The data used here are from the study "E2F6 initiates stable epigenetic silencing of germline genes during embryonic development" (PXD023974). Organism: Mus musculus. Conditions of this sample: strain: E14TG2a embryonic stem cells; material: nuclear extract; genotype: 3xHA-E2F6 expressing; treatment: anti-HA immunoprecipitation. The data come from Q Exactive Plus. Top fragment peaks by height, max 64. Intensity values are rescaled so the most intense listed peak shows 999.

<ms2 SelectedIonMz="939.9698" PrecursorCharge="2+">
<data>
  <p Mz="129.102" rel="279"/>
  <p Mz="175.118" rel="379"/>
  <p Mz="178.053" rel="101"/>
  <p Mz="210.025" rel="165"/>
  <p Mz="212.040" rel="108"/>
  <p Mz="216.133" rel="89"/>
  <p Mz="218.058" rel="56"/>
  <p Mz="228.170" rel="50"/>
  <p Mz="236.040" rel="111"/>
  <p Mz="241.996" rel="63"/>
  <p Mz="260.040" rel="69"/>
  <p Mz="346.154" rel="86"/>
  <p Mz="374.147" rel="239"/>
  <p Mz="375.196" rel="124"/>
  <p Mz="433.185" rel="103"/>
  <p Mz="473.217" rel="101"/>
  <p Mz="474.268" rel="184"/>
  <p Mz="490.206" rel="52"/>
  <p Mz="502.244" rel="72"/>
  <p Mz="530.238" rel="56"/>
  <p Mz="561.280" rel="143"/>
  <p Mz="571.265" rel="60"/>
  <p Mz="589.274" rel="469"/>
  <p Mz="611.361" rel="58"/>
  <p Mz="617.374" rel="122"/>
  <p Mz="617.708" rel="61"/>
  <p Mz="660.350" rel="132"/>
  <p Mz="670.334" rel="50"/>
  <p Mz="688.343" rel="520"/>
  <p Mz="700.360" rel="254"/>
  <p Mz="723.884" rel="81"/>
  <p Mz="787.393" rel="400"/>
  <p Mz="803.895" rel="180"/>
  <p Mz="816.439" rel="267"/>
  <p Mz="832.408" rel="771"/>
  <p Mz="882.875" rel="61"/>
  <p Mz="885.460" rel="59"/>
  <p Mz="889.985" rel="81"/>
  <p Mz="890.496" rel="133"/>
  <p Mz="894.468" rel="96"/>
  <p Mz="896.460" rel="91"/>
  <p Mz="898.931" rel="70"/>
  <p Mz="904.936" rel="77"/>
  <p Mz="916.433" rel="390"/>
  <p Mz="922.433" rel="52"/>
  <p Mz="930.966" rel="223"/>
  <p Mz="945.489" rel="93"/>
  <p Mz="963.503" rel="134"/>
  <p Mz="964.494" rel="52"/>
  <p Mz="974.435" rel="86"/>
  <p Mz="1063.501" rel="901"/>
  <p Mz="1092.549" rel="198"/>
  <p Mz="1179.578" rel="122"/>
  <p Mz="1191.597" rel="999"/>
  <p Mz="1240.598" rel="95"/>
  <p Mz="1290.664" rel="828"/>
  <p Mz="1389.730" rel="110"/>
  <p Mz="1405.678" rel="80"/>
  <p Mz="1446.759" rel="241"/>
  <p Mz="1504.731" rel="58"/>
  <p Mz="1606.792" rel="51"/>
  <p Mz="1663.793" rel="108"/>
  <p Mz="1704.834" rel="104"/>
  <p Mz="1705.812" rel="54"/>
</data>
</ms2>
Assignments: 175.12 [y1]; 375.20 [y3]; 474.27 [y4]; 700.36 [y6]; 787.39 [y7]; 916.43 [y8]; 1063.50 [y9]; 1191.60 [y10]; 1290.66 [y11]; 1389.73 [y12]; 1446.76 [y13]; 723.88 [y13 2+]; 1606.79 [y14]; 803.90 [y14 2+]; 1663.79 [y15]; 832.41 [y15 2+]; 896.46 [y16 2+]; 216.13 [b2]; 433.19 [b4]; 490.21 [b5]; 589.27 [b6]; 688.34 [b7]; 816.44 [b8]; 963.50 [b9]; 1092.55 [b10]; 1179.58 [b11]; 1405.68 [b13]; 1504.73 [b14]; 1704.83 [b16]; 571.27 [b6-H2O]; 670.33 [b7-H2O]; 945.49 [b9-H2O]; 561.28 [a6]; 660.35 [a7]; 930.97 [parent-H2O 2+]; 218.06 [internal GC[+57.0215]]; 228.17 [internal VK]; 346.15 [internal KGC[+57.0215]]; 374.15 [internal GC[+57.0215]GV]; 964.49 [b9 13C]; 1705.81 [b16 13C]
Match: SKGC[+57.0215]GVVKFESPEVAER [99%]
Formula: C80H131N23O27S
Monoisotopic mass: 1877.9305 Da
Precursor error: -2.9 ppm
Bonds covered: 14 of 16
Species: Mus musculus
Measured neutral mass: 1877.925 Da